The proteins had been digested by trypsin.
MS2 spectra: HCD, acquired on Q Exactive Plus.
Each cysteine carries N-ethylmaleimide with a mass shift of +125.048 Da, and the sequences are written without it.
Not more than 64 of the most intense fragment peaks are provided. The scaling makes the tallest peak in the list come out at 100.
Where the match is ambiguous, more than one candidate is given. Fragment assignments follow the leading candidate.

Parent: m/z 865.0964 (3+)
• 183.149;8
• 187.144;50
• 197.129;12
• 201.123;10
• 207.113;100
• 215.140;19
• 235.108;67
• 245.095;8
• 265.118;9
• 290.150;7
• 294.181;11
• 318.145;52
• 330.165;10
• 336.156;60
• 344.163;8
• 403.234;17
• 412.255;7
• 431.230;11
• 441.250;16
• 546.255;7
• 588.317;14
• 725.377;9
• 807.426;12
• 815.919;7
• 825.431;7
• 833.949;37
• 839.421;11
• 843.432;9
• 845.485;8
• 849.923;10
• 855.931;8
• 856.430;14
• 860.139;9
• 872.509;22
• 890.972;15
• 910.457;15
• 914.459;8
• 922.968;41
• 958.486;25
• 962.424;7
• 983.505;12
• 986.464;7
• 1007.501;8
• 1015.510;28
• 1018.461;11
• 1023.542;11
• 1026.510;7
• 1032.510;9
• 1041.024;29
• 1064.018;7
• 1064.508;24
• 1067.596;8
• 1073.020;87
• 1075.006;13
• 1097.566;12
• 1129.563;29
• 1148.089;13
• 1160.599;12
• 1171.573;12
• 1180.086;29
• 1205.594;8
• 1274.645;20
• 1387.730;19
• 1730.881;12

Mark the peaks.
187.14 = internal TI-CO, 197.13 = internal TI-H2O, 207.11 = a2+, 215.14 = internal TI, 235.11 = b2+, 245.10 = internal PM(+15.99), 265.12 = internal YT, 294.18 = y2+, 318.15 = b3-H2O+, 330.17 = internal TID, 336.16 = b3+, 344.16 = internal PM(+15.99)V, 431.23 = b4-H2O+, 441.25 = y3+, 546.26 = b5-H2O+, 588.32 = y4+, 725.38 = y5+, 839.42 = y6+, 890.97 = y15-CH4SO++, 910.46 = y7+, 914.46 = y15-NH3++, 922.97 = y15++, 958.49 = y16++, 983.51 = y17-CH4SO++, 1015.51 = y17++, 1023.54 = y8+, 1041.02 = y18-CH4SO++, 1064.02 = y18-H2O++, 1064.51 = y18-NH3++, 1073.02 = y18++, 1097.57 = y19-CH4SO++, 1129.56 = y19++, 1148.09 = y20-CH4SO++, 1160.60 = y9+, 1171.57 = y20-NH3++, 1180.09 = y20++, 1274.65 = y10+, 1387.73 = y11+, 1730.88 = y14+

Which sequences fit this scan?
AYTIDNANPM(+15.99)VLNHLANHFFFK
Posterior probability: 99%

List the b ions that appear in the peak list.
b2 and b3.

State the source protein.
Ctr9, isoform A (Ctr9, Q7K0X3), residues 261 to 282.